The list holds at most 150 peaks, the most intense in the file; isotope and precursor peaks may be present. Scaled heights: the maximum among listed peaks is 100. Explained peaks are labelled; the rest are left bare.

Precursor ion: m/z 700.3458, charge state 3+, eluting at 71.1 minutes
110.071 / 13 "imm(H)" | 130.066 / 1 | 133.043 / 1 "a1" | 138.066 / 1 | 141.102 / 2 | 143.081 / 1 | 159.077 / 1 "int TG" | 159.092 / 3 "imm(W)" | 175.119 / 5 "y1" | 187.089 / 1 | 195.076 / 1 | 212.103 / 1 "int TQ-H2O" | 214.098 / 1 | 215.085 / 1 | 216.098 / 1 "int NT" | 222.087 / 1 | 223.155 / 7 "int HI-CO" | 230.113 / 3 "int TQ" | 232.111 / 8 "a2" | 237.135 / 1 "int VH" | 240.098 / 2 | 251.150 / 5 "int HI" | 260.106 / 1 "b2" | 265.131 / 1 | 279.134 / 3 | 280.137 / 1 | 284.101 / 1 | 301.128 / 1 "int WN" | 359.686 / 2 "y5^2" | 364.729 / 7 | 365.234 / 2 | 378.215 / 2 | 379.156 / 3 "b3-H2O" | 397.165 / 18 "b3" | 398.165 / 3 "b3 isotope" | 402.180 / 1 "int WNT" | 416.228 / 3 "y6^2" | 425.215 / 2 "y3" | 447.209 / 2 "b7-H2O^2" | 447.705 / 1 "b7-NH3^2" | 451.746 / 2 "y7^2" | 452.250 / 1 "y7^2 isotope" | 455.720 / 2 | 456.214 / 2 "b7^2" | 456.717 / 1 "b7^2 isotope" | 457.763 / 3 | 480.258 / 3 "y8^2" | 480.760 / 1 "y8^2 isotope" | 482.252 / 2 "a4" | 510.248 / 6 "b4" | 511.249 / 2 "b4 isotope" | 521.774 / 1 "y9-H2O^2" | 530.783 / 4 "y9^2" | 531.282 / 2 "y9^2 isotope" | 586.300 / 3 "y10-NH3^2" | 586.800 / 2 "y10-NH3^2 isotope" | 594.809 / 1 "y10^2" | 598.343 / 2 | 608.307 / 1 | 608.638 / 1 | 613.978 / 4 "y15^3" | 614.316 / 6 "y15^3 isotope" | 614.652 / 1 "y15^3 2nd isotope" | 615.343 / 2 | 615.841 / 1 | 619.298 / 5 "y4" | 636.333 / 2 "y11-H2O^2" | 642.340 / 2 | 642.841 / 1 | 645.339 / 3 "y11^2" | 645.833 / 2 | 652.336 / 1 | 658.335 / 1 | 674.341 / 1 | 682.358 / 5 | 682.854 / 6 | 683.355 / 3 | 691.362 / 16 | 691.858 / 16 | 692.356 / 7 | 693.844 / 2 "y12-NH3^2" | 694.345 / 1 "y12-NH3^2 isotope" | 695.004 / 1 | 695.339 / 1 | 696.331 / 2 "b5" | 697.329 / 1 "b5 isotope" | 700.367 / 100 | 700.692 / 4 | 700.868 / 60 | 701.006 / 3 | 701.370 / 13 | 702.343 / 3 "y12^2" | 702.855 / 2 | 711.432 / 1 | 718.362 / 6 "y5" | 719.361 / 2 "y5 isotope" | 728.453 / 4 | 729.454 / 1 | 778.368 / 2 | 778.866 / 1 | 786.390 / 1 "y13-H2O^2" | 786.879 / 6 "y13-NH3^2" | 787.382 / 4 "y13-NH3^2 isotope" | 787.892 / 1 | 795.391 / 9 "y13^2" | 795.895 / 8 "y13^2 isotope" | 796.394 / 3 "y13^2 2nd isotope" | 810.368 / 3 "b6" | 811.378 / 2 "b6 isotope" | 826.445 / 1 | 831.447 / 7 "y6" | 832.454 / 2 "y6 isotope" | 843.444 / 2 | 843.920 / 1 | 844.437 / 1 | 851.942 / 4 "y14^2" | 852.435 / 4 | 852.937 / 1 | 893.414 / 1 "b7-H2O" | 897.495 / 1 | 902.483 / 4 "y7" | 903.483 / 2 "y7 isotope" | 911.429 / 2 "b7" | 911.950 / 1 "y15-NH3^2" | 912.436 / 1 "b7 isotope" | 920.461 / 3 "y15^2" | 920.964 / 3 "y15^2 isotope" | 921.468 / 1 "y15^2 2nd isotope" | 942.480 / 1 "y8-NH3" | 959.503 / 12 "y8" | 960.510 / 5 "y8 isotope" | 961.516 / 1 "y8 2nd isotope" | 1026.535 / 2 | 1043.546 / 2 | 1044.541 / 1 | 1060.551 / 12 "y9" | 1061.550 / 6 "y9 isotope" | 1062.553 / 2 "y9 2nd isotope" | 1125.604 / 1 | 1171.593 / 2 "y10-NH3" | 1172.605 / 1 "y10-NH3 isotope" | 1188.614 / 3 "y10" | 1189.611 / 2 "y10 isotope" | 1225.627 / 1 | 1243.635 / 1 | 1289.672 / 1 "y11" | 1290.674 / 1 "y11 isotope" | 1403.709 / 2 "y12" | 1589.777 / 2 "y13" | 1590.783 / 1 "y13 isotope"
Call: C[+57.0215]VHIWNTQTGALVH[+57.0215]SYR, strong, 90%
Calculated mass: 2098.0167 Da | Share of listed intensity explained: 47% | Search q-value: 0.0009 | Protein's organism: Mus musculus | Neutral mass: 2098.016 Da | Order not fixed by the main ion series: C1-V2, S15-Y16

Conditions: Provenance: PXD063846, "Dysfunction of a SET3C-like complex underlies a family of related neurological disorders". Taxon: Mus musculus. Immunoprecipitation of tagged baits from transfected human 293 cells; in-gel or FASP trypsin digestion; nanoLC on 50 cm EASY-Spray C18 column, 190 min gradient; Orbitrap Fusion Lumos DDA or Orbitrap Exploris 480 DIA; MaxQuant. Conditions of this sample: strain: Flp-In T-REx 293; material: cells; genotype: TBLR1 knockout; treatment: bait: wild-type TBLR1-mCherry. The digesting enzyme was trypsin. MS/MS fragmentation: HCD.